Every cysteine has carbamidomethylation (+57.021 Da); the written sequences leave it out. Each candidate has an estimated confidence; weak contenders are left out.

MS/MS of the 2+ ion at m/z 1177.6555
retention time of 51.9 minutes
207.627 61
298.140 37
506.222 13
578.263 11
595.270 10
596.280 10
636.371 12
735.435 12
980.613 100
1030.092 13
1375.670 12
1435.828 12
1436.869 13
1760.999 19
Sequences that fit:
* EPAPEAPVQGVDALPPGSALLVVK (about even)
Observed mass: 2353.296 Da
What each peak is: 298.14 is b3; 506.22 is b5-H2O; 595.27 is b6; 980.61 is y10; 1435.83 is y15

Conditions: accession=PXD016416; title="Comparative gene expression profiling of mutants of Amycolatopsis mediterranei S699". Organism of origin: Amycolatopsis mediterranei S699. Sample details: material: cells. The proteins had been digested by trypsin. MS used: Q Exactive.